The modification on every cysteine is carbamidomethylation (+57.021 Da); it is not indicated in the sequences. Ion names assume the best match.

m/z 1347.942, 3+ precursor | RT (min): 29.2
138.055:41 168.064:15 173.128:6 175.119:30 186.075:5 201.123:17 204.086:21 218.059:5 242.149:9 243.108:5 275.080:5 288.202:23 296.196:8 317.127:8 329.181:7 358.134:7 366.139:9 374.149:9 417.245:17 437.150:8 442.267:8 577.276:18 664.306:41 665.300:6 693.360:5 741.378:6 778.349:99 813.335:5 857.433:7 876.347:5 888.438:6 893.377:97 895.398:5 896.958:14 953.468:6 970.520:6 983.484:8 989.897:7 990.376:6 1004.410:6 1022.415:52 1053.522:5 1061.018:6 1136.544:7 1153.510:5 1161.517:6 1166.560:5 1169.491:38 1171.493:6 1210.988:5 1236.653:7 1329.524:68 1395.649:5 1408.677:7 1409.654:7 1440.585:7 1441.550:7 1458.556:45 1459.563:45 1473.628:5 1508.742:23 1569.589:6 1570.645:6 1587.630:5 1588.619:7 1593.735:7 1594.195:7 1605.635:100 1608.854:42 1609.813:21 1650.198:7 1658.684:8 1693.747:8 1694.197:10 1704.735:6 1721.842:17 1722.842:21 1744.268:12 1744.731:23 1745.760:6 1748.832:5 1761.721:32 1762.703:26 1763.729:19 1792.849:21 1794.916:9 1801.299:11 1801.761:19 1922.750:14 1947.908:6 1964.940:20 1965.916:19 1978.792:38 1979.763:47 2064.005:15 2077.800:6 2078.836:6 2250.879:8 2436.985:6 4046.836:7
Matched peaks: 1605.635 = y12; 778.349 = y6; 893.377 = y7; 1329.524 = y10; 1022.415 = y8; 1459.563 = y11 iso1; 1458.556 = y11; 664.306 = y5; 1169.491 = y9; 1978.792 = y16; 1761.721 = y14; 175.119 = y1; 288.202 = y2; 1508.742 = b13; 1722.842 = b15 iso1; 1964.940 = b18; 577.276 = y4; 417.245 = y3; 201.123 = b2; 1721.842 = b15; 2064.005 = b19; 896.958 = b16(2+); 242.149 = internal-LQ; 374.149 = internal-VGCG; 442.267 = b4; 437.150 = internal-FEC; 317.127 = internal-VGC; 296.196 = b3-H2O; 1441.550 = y11-NH3; 989.897 = y16(2+); 358.134 = internal-NAGD; 857.433 = b8; 329.181 = internal-SLQ; 1588.619 = y12-NH3; 1947.908 = b18-NH3; 970.520 = b9; 173.128 = a2; 888.438 = b16-NH3(2+); 1061.018 = b20(2+); 1004.410 = y8-H2O; 243.108 = internal-QN; 1587.630 = y12-H2O; 218.059 = internal-GC; 1395.649 = b12; 876.347 = y7-NH3; 275.080 = internal-GCG
Possible peptides: {"LSLQNTAEIQHCLVNAGDVGCGVFECFEN[Deamidated]NSCEIR": "very likely"}
PTMs: deamidation on N29; Elemental formula: C167H261N49O60S4; Monoisotopic mass: 4040.7761 Da; Bond coverage: 24 of 34; Measured neutral mass: 4040.804 Da; Residues whose order the peaks leave open: L1-S2, L3-Q4, N5-E8, Q10-C12, V14-N15, G17-D18, G22-V23

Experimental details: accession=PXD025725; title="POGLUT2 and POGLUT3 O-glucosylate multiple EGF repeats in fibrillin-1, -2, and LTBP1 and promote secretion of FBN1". The sample under study is from Homo sapiens. Conditions of this sample: strain: HEK293T; material: recombinant protein purified from conditioned medium; genotype: POGLUT2 and POGLUT3 double knockout; protein: FBN1 C-terminal fragment. Protease for the digest: trypsin. The instrument was Q Exactive, and the fragmentation method was HCD.